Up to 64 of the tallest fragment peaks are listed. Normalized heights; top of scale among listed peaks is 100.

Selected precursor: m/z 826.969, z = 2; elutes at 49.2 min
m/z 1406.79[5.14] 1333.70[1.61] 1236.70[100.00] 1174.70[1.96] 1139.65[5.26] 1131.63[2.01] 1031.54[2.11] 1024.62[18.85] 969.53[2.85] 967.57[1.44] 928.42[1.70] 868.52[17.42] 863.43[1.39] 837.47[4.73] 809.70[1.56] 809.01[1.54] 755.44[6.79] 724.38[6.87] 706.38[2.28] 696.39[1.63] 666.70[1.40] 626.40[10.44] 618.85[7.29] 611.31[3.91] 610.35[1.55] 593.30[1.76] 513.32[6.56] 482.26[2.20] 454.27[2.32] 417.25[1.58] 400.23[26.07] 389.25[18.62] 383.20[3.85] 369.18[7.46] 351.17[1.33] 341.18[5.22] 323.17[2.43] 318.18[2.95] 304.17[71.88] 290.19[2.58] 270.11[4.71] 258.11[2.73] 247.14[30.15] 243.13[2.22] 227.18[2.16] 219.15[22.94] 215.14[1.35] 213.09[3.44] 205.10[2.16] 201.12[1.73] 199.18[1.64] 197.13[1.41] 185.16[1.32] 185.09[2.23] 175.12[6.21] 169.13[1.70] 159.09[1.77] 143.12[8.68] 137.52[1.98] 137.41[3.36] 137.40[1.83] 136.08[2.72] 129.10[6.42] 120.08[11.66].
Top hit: VFGIPDGVLELIPQR
ID confidence: 90%
Modified residues: none | Chemical formula: C77H125N19O21 | Explained intensity: 81% | Cleavages seen: 11 of 14 | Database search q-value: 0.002 | Precursor neutral mass: 1651.923 Da | Cleavage: one end was not made by the enzyme | Residues the ladder does not order: V1-F2, G7-V8, P13-Q14
What each peak is: {"y11": 1236.70, "b3": 304.17, "b2": 247.14, "y3": 400.23, "a2": 219.15, "y9": 1024.62, "a4": 389.25, "y7": 868.52, "imm. F": 120.08, "y5": 626.40, "int. PDGV": 369.18, "y11²⁺": 618.85, "y6": 755.44, "y4": 513.32, "y1": 175.12, "y10": 1139.65, "y13": 1406.79, "int. PDG": 270.11, "y3-NH3": 383.20, "int. PD": 213.09, "int. FGI": 318.18, "int. PD-CO": 185.09, "int. LE": 243.13, "int. PDGVL": 482.26, "int. FG": 205.10, "int. LI": 227.18, "int. LI-CO": 199.18, "b4": 417.25, "int. LE-CO": 215.14}

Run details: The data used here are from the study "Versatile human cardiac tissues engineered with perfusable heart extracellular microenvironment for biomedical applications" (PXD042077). Organism(s): Sus scrofa domesticus. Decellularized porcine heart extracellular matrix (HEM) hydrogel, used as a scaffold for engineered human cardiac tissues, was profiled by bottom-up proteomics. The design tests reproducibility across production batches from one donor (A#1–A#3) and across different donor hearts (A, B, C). Experimental condition: material: decellularized heart extracellular matrix hydrogel. Proteolysis was carried out with trypsin. Tandem mass spectra were obtained on Q Exactive HF by means of HCD fragmentation.